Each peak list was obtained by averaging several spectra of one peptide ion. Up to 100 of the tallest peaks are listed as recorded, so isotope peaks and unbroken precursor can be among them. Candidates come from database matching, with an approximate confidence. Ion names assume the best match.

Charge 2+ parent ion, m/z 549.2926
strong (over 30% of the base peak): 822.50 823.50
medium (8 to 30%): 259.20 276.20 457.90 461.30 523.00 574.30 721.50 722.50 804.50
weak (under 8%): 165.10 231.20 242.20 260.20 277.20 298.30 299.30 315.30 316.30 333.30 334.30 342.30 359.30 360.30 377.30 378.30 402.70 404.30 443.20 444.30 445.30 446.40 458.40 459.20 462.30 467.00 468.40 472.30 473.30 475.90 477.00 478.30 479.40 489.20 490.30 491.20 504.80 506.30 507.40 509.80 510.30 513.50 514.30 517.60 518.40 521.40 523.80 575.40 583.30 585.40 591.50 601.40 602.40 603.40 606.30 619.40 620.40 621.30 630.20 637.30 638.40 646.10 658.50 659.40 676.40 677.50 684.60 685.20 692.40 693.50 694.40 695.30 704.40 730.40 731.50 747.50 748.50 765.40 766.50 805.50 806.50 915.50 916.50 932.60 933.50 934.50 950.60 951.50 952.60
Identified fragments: y2 +WK at 333.30, y3 +A at 404.30, y4 +G at 461.30, y5 +L at 574.30, y6 +F at 721.50, y7 +T at 822.50, y8++ +Q at 475.90, b2 +FQ at 276.20, b3 +T at 377.30, b5 +FL at 637.30, b8 +GAW at 951.50, y7-H2O at 804.50, b2-NH3 at 259.20, b3-NH3 at 360.30, b4-H2O at 506.30, b5-H2O at 619.40, b7-H2O at 747.50, b3 13C at 378.30, y4 13C at 462.30, b4-H2O 13C at 507.40, y5 13C at 575.40, b5 13C at 638.40, y6 13C at 722.50, y7 13C at 823.50, b8 13C at 952.60
Hits:
- FQTFLGAWK, probability 99%
Modifications: none; Chemical formula: C55H76N12O12; Monoisotopic mass: 1096.5706 Da; Share of listed intensity explained: 66%; Bond coverage: 8 of 8; Protein match: Ribonucleoside-diphosphate reductase 2 subunit alpha (nrdE, P39452); Residues: 99-107; Taxon: Escherichia coli

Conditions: Organism(s): Escherichia coli. Which fragmentation method? CID. Low-resolution MS/MS; allow 0.5 m/z on fragment masses.